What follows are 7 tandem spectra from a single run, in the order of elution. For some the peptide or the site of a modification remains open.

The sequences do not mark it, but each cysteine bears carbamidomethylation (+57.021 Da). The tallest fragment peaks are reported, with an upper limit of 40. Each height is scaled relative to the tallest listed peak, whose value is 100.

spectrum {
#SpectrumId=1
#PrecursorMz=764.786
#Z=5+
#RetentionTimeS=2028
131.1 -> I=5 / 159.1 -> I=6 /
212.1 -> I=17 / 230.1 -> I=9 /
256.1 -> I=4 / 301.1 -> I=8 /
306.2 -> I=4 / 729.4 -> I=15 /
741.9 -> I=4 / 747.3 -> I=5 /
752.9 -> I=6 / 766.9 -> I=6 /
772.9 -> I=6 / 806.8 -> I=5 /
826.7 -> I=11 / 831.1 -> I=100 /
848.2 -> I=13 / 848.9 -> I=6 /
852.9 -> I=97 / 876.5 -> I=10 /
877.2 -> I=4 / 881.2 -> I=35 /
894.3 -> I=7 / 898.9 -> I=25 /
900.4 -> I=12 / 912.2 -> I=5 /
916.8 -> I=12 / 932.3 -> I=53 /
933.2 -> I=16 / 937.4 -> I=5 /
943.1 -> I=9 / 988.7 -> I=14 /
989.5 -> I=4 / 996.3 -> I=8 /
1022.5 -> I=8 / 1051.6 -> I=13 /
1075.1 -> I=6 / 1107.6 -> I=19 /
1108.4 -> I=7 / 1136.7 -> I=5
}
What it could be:
1) ASAALSPASTHQAAQQN[Deamidated]GHQPSHRPGPEPLLAPNAGPR (possible, 40%)
Ion assignments: y6^2 at 306.2, y18^2 at 932.3, y19^2 +Q at 996.3, y21^3 +GH at 729.4, y24^3 +QQN[Deamidated] at 852.9, y25^3 +A at 876.5, y26^3 +A at 900.4, y27^3 +Q at 943.1, y29^3 +TH at 1022.5, y30^3 +S at 1051.6, y31^3 +A at 1075.1, y32^3 +P at 1107.6, b2 +AS at 159.1, b3 +A at 230.1, b4 +A at 301.1, b3-18 at 212.1, a2 at 131.1, y28^3 or y10-17 at 988.7

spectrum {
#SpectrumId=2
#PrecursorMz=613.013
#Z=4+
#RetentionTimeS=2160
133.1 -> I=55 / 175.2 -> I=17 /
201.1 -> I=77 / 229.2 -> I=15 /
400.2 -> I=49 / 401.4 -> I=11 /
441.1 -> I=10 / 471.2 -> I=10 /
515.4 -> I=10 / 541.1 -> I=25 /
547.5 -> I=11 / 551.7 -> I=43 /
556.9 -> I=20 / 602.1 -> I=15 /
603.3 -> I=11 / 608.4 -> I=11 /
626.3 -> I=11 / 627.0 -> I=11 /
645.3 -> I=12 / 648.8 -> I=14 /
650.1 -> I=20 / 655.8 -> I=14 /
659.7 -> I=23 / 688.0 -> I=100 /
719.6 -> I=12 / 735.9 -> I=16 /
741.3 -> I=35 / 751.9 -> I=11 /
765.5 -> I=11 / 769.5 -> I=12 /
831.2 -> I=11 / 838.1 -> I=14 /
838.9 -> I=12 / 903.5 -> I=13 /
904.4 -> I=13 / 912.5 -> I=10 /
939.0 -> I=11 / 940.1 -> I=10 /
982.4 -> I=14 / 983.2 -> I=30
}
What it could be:
1) DICPSAMGYHN[Deamidated]QGHDSYDPKR (possible, 60%)
2) DICPSAMGYHNQ[Deamidated]GHDSYDPKR (unlikely, 30%)
These differ only in where the modification sits.
Ion assignments (first sequence): y1 +R at 175.2, y3 +PK at 400.2, y4 +D at 515.4, y6 +SY at 765.5, y10^2 at 602.1, y11^2 +N[Deamidated] at 659.7, y14^2 +GYH at 838.1, y15^2 +M at 903.5, y16^2 +A at 939.0, y17^2 +S at 982.4, y18^3 +P at 688.0, y19^3 +C at 741.3, b2 +DI at 229.2, a2 at 201.1, b6-18 or y16^3 at 626.3, y3+i at 401.4

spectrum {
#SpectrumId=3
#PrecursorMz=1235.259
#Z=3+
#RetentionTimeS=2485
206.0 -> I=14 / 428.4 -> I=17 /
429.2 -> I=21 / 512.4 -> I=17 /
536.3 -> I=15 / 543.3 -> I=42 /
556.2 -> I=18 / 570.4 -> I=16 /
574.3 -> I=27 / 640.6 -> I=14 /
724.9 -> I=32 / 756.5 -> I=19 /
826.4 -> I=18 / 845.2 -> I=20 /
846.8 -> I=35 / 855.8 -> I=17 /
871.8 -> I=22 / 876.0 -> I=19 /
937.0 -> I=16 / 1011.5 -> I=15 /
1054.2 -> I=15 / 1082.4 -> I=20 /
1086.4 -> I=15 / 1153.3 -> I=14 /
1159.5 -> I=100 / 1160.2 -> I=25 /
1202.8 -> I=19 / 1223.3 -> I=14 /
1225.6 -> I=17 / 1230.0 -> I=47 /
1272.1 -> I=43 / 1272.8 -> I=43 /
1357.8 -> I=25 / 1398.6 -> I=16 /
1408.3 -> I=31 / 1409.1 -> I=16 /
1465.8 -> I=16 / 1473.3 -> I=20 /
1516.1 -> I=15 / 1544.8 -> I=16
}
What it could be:
1) TSGLSGAVSETGNGPAPGAATNNPKPEAATGN[Deamidated]PADNPNAK (possible, 40%)
2) TSGLSGAVSETGNGPAPGAATNN[Deamidated]PKPEAATGNPADNPNAK (unlikely, 15%)
3) TSGLSGAVSETGNGPAPGAATN[Deamidated]NPKPEAATGNPADNPNAK (unlikely, 10%)
These differ only in where the modification sits.
Ion assignments (first sequence): y4 at 429.2, y5 +N at 543.3, y8 +PAD at 826.4, y17^2 at 846.8, y20^2 +TNN at 1011.5, y24^2 at 1159.5, y27^2 +GPA at 1272.1, y29^2 +GN at 1357.8, y30^2 +T at 1408.3, y32^2 +SE at 1516.1, b7 at 574.3, b7-18 at 556.2, b17-18 at 1465.8, y22^2 or y11-17 at 1082.4

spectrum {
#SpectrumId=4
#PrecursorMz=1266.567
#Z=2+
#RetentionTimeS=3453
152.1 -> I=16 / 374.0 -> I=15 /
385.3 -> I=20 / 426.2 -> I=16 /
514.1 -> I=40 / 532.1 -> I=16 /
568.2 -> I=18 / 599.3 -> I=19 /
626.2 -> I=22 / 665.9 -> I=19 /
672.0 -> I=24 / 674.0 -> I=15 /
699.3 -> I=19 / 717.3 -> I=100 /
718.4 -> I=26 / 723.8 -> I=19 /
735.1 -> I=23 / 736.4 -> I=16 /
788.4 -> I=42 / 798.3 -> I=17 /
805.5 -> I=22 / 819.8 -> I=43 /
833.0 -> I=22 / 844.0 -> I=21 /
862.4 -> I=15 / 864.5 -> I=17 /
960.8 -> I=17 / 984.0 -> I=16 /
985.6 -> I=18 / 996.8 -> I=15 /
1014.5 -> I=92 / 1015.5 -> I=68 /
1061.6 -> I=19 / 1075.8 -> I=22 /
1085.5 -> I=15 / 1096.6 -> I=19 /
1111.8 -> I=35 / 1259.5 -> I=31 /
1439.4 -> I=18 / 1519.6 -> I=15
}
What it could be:
1) [Carbamyl]-FRENGSAGASQVEAAPEAPASEENA (unlikely, 30%)
Ion assignments: y7 at 717.3, y8 +A at 788.4, y10 +PE at 1014.5, y11 +A at 1085.5, b7 at 805.5, b8 +G at 862.4, y5-17 at 532.1, y7-18 at 699.3, y7+i at 718.4, y10+i at 1015.5

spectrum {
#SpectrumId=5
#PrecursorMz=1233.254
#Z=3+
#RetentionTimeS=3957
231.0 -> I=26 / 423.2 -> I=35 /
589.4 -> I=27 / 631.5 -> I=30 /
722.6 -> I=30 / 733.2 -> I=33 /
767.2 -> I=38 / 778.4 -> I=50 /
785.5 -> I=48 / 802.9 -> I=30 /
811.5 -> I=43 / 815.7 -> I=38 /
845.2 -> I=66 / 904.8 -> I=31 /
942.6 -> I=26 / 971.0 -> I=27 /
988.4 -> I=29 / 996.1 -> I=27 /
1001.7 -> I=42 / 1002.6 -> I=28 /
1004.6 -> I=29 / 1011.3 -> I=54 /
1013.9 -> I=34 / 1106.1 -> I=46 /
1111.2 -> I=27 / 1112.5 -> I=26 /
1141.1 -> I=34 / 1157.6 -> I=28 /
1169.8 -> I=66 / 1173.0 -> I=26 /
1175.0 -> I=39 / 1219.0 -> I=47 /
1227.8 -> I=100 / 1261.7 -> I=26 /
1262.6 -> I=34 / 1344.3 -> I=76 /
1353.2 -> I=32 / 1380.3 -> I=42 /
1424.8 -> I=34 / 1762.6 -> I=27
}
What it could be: unknown

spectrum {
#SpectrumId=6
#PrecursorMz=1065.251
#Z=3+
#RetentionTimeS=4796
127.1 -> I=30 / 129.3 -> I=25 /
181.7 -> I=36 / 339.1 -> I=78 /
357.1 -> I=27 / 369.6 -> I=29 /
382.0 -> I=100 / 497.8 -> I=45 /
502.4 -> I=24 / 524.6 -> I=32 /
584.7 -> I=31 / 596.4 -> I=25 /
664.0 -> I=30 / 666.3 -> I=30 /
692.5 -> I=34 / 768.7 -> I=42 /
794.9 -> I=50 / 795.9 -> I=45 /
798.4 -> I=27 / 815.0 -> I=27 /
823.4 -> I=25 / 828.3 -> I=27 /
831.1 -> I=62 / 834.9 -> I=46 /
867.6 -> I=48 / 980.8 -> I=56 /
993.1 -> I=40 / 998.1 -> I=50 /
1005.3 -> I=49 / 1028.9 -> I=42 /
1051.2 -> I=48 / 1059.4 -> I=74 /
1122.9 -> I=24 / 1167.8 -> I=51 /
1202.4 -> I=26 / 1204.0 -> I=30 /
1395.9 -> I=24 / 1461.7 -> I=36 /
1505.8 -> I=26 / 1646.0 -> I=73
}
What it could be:
1) AASGTKPNALQQPLK[Carbamyl]PSPELAAIVGDNPLPR (possible, 40%)
Ion assignments: y5 at 596.4, y7 +GD at 768.7, y8 +V at 867.6, y9 +I at 980.8, y11 +AA at 1122.9, b9 at 798.4, b12 +LQQ at 1167.8, b12^2 at 584.7, y14 or b29^2 at 1461.7, y16 or b16 at 1646.0, precursor-18^3 at 1059.4

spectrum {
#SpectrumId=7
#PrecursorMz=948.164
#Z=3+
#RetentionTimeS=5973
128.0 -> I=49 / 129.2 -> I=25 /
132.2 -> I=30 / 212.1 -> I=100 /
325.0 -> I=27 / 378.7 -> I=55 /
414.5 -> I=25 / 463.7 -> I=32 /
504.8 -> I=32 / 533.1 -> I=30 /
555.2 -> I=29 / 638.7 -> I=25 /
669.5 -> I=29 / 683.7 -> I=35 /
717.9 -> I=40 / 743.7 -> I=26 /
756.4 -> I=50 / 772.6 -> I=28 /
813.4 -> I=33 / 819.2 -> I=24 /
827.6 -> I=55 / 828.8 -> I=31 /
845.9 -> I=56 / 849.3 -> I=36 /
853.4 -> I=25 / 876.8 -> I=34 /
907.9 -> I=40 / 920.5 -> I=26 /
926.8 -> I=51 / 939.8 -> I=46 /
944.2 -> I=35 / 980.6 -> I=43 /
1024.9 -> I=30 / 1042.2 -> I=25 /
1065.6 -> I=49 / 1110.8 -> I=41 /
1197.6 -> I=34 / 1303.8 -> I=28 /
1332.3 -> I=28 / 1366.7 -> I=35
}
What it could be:
1) HGFTSLLAVIAPNLPCK[Carbamyl]PNTLM[Oxidation]FNK (possible, 40%)
Ion assignments: y4 at 555.2, y8 at 980.6, b7^2 at 378.7, b8 +A at 827.6, b8^2 at 414.5, b9 +V at 926.8, b11 +IA at 1110.8, b14^2 +PNL at 717.9, b13-18 at 1303.8

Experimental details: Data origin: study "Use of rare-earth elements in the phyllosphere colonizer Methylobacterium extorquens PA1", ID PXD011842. The sample analysed here came from Methylorubrum extorquens PA1. Recorded for this sample: strain: PA1; material: bacterial cells. Cleavage enzyme: trypsin. Spectra from Orbitrap Fusion, fragmentation method HCD. Fragment masses are of low resolution, good to about 0.5 m/z.